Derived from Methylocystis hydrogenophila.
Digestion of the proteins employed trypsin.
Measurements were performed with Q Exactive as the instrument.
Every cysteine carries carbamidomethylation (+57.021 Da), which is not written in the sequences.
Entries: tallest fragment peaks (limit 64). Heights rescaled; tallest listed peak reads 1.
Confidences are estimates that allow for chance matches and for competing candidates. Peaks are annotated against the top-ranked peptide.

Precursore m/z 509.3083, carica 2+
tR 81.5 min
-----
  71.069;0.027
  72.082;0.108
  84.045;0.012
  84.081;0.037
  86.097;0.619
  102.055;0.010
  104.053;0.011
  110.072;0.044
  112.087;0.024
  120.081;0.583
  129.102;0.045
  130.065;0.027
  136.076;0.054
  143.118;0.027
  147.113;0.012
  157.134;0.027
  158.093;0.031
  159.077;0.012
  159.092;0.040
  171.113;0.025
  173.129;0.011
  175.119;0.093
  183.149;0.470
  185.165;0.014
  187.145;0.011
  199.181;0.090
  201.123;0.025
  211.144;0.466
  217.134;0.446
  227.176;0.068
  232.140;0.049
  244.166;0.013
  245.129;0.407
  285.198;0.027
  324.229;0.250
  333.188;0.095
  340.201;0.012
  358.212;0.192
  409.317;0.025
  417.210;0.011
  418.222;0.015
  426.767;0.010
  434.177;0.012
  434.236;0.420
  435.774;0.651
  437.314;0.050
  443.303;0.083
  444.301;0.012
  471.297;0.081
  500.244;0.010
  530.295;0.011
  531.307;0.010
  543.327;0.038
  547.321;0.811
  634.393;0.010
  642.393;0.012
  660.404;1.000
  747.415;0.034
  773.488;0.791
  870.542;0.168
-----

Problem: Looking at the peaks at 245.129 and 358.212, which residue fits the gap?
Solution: With a residue mass of 113.084, leucine or isoleucine (L/I) matches the gap of 113.083.

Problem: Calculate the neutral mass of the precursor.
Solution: By the relation M = (m/z − 1.00728) × 2, M is 1016.602 Da.

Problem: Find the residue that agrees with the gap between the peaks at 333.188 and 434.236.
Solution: Measured gap 101.048 versus residue mass 101.048: a match to threonine (T).

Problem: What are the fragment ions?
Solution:
86.097: L/I immonium
112.087: R-NH3 immonium
120.081: F immonium
158.093: y1-NH3
159.077: int(TG)
175.119: y1
183.149: int(PL-CO)
199.181: int(LL-CO)
211.144: int(PL)
217.134: a2
227.176: int(LL)
232.140: y2
245.129: b2
324.229: int(PLL)
333.188: y3
340.201: b3-H2O
358.212: b3
417.210: y4-NH3
426.767: y8-H2O++
434.236: y4
435.774: y8++
437.314: int(PLLL)
443.303: a4
471.297: b4
530.295: y5-NH3
547.321: y5
642.393: y6-H2O
660.404: y6
773.488: y7
870.542: y8

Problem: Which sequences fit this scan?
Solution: {"FPLLLTTGR": 0.99}

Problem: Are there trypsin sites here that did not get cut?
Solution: The peptide contains none.

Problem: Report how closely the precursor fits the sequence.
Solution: theoretical_mz=509.3082; error=+0.2 ppm.

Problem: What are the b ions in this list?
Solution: b2, b3 and b4.

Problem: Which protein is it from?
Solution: Formate dehydrogenase subunit alpha (fdsA, A0A9W6LR54, Methylocystis echinoides), residues 818 to 826 (other genes whose proteins hold it: 3).